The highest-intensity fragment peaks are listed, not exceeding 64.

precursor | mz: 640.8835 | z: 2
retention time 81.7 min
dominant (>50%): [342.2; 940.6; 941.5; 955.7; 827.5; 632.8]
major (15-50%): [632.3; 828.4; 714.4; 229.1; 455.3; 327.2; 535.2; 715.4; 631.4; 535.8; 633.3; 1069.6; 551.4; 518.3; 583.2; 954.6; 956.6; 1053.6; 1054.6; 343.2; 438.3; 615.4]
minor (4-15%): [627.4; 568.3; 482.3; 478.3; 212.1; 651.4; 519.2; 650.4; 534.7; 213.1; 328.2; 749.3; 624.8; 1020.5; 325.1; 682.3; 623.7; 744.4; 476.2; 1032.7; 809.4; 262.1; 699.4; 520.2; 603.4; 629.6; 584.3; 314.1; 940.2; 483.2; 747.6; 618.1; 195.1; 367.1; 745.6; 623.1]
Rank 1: VLNPLLLQQSR
How sure: secure, 99%
Other candidates: none in contention
Formula: C57H101N17O16
Calculated monoisotopic mass: 1279.7612 Da
Error: -6.8 ppm
Matched intensity: 20%
Bond coverage: 6 of 10
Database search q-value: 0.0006
Observed mass: 1279.752 Da
Interpreted peaks: precursor-NH3++ (632.8); precursor-H2O++ (632.3); b3 (327.2); y9++ (535.2); y5 (631.4); y4 (518.3); y8 (954.6); b6 (650.4); y6 (744.4); y2 (262.1); b2-H2O (195.1)

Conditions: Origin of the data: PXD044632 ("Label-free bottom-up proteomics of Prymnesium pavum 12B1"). Sample from Prymnesium parvum. Experimental condition: strain: 12B1; material: lyophilized cell pellet; extract: tryptic peptides (urea/SDS lysate). Proteolysis: trypsin. Instrument used: Orbitrap Fusion. Fragmentation used: CID. Fragment tolerance: 0.5 m/z.